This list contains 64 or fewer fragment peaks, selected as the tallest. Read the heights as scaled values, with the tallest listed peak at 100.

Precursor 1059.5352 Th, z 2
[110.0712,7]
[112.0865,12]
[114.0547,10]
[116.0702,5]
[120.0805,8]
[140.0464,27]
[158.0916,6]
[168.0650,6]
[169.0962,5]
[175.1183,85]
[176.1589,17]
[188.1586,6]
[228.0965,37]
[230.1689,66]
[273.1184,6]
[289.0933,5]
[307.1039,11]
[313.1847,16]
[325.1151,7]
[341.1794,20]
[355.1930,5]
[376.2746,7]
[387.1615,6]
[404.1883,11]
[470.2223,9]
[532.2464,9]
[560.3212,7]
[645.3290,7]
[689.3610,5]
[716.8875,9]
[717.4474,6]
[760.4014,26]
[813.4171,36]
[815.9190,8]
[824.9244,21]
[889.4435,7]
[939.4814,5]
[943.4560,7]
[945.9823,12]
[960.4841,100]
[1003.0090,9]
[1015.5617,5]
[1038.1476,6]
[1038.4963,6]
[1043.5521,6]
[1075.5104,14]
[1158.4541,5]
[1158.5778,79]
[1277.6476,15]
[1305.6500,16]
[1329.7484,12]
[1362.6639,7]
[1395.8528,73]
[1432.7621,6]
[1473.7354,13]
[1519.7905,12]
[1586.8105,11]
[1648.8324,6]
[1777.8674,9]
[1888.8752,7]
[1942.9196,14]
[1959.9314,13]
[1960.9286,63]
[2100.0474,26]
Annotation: y1 +R at 175.1183 | y3 +ND at 404.1883 | y4 +Q at 532.2464 | y5 +L at 645.3290 | y7 +PA at 813.4171 | y8 +F at 960.4841 | y9 +D at 1075.5104 | y10 +K[+229.1629] at 1432.7621 | y10^2 at 716.8875 | y11 +S at 1519.7905 | y11^2 at 760.4014 | y12 +E at 1648.8324 | y12^2 at 824.9244 | y13 +E at 1777.8674 | y13^2 at 889.4435 | y14^2 +L at 945.9823 | y15^2 +N at 1003.0090 | b1 +[+42.0106]-A at 114.0547 | b2 +N at 228.0965 | b3 +L at 341.1794 | b4 +E at 470.2223 | b7 +ESK[+229.1629] at 1043.5521 | b8 +D at 1158.5778 | b9 +F at 1305.6500 | b11 +PA at 1473.7354 | b12 +L at 1586.8105 | y1-NH3 at 158.0916 | y2-NH3 at 273.1184 | y3-NH3 at 387.1615 | y8-NH3 at 943.4560 | y12-H2O^2 at 815.9190 | a3 at 313.1847 | a7 at 1015.5617 | a9 at 1277.6476 | internal PA at 169.0962 | internal SK[+229.1629]D at 560.3212 | internal ESK[+229.1629]D at 689.3610 | imm. R-NH3 at 112.0865 | imm. F at 120.0805 | whole tag at 230.1689
Assignment: [+42.0106]-ANLEESK[+229.1629]DFPALQNDR (very strong, 99%)
Modified residues: acetylation on the N-terminus and a TMT 6/10/11-plex tag on K7; Theoretical neutral mass: 2117.0592 Da; Bonds covered: 13 of 15; Observed mass: 2117.056 Da

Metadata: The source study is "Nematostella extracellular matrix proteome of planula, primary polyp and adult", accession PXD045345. The sample originates from Nematostella vectensis. Sample details: material: decellularized mesoglea (extracellular matrix). Protein cleavage by trypsin. Spectrometer: Q Exactive.